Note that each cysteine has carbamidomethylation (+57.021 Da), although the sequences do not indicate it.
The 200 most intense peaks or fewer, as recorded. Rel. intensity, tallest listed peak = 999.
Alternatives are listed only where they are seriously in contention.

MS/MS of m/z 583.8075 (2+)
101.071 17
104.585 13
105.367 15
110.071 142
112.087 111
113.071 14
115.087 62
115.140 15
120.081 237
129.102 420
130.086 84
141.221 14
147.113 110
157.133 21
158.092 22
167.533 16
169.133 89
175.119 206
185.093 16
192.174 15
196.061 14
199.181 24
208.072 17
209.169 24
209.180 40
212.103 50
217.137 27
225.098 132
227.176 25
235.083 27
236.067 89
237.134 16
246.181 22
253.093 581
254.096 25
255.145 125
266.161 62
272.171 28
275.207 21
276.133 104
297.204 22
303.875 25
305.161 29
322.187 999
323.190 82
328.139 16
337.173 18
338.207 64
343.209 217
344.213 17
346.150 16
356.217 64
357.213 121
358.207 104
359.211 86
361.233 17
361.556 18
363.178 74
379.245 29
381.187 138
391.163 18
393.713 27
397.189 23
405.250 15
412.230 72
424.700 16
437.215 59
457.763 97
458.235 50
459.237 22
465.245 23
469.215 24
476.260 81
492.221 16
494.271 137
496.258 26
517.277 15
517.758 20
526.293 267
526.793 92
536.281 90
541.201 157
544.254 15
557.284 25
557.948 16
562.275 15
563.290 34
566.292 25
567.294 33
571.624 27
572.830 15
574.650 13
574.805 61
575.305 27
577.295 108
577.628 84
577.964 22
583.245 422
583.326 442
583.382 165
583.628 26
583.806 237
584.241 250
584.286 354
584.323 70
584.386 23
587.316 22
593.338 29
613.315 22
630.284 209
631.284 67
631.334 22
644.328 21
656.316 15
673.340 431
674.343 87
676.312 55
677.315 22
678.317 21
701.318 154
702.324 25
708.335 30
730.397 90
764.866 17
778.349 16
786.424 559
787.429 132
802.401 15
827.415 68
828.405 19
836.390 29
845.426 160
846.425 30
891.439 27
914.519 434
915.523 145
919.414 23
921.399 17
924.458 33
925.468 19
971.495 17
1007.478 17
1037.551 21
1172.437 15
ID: DHKLHVDFR (99%)
Mods: none | Error: +1.0 ppm | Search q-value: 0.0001 | Source protein: Small ribosomal subunit protein mS40 (MRPS18B, Q9Y676) | Measured neutral mass: 1165.600 Da | Residues the ladder does not order: none
Peak labels:
110.07	H immonium
112.09	R-NH3 immonium
120.08	F immonium
158.09	y1-NH3
175.12	y1
225.10	a2
235.08	b2-H2O
237.13	internal HV
253.09	b2
254.10	b2 M+1
266.16	internal HK
305.16	y2-NH3
322.19	y2
323.19	y2 M+1
337.17	y5 2+
363.18	b3-H2O
379.25	internal HKL
381.19	b3
393.71	y6 2+
437.22	y3
457.76	y7 2+
465.25	internal LHVD
476.26	b4-H2O
494.27	b4
526.29	y8 2+
526.79	y8 2+ M+1
536.28	y4
574.81	prec-H2O 2+
575.31	prec-H2O 2+ M+1
583.81	prec 2+
613.32	b5-H2O
631.33	b5
656.32	y5-NH3
673.34	y5
674.34	y5 M+1
730.40	b6
786.42	y6
787.43	y6 M+1
827.42	b7-H2O
828.41	b7-NH3
845.43	b7
846.43	b7 M+1
914.52	y7
915.52	y7 M+1

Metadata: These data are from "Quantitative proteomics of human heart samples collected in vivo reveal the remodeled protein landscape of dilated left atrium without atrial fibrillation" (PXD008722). The sample is from Homo sapiens. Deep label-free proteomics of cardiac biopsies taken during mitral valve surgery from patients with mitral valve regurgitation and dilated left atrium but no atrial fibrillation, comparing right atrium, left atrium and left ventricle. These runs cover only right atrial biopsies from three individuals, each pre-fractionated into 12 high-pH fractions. Conditions of this sample: material: right atrium biopsy; clinical group: mitral valve regurgitation; fraction: 7. The protease used was trypsin. The fragmentation method was HCD, and the measurements were made on Q Exactive.